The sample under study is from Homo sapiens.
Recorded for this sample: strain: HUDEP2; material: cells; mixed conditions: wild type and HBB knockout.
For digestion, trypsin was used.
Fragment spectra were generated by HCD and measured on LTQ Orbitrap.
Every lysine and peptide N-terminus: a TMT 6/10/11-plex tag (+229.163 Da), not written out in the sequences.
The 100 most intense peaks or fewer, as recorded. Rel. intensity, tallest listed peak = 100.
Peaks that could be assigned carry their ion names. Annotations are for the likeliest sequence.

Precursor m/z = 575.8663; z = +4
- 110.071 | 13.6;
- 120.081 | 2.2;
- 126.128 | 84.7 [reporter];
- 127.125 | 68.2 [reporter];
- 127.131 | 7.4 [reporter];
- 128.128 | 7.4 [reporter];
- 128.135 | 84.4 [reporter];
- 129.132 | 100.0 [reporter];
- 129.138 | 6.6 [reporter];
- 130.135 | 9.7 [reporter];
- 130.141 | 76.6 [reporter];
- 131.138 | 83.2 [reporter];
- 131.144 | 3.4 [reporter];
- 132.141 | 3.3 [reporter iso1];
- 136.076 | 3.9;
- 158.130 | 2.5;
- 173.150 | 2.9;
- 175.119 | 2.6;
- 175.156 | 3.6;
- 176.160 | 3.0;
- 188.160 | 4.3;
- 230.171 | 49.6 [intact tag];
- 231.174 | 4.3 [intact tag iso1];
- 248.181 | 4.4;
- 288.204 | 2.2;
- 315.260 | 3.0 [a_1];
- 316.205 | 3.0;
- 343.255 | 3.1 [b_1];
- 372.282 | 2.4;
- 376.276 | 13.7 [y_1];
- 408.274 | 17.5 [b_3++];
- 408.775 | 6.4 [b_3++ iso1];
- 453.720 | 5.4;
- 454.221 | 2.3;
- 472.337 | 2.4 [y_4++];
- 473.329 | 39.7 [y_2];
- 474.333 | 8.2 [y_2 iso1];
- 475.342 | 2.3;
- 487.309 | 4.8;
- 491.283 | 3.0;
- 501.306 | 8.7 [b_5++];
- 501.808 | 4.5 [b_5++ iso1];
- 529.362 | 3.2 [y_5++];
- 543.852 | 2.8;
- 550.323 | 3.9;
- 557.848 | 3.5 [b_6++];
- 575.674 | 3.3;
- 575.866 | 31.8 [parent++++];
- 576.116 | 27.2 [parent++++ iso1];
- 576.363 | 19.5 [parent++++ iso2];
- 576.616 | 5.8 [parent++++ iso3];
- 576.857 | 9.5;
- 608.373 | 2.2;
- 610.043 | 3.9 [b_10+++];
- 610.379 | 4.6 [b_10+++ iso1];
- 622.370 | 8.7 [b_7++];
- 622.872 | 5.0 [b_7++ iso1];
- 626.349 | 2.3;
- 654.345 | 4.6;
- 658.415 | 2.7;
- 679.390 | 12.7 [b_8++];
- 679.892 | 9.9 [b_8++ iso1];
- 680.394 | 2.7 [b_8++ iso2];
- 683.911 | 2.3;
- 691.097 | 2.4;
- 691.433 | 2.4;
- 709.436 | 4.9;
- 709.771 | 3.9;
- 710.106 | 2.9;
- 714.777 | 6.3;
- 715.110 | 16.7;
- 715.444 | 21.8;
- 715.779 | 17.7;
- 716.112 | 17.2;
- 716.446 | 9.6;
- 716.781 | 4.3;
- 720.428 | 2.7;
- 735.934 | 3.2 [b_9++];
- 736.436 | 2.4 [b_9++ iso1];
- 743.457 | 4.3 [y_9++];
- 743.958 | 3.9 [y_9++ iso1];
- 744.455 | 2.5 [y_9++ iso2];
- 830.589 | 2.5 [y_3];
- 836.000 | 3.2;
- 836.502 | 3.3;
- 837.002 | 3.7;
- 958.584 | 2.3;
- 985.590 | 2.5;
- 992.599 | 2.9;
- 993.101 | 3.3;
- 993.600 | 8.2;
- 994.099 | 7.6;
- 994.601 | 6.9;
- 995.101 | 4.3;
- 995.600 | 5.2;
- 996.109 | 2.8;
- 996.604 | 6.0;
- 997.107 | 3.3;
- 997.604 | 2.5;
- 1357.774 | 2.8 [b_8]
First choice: LKN[Deamidated]GELENIKPK (prob. 0.99)
Calculated monoisotopic mass: 2299.4287 Da; Precursor error: +3.2 ppm; Explained intensity: 75%; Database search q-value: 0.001; Source protein: Platelet-activating factor acetylhydrolase IB subunit alpha2 (PAFAH1B2, P68402); Location: 85-96; Species: Homo sapiens; Order not fixed by the main ion series: K2-N3, G4-E5